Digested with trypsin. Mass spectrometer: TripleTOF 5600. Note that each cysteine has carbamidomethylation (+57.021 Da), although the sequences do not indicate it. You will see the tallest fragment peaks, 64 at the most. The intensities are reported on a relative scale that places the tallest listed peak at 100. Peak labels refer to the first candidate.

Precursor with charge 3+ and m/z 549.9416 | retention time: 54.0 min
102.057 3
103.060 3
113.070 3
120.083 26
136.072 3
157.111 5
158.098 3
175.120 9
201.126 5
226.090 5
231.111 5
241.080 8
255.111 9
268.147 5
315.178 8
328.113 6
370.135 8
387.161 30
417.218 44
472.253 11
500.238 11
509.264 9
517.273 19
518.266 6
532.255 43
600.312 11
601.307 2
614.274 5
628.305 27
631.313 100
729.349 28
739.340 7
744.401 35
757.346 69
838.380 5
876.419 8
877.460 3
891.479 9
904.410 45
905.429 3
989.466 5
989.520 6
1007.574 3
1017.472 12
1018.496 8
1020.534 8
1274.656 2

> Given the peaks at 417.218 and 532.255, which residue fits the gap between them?
The separation is 115.037, consistent with aspartate (D) at residue mass 115.027.

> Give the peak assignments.
mz,ion
175.120,y1 +R
417.218,y3 +NQ
532.255,y4 +D
631.313,y5 +V
744.401,y6 +L
891.479,y7 +F
387.161,b3 +DRD
500.238,b4 +I
628.305,b5 +Q
757.346,b6 +E
904.410,b7 +F
509.264,b8(2+) +L
255.111,b2-NH3
370.135,b3-NH3
739.340,b6-H2O
472.253,a4
600.312,a5
729.349,a6
876.419,a7
120.083,imm(F)

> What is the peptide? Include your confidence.
DRDIQEFLVDNQR
Assignment confidence: confident

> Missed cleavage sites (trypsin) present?
1 left uncut: after R2.

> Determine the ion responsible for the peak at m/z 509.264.
The ion at m/z 509.264 is b8(2+), corresponding to the first 8 residues (DRDIQEFL), charge 2+.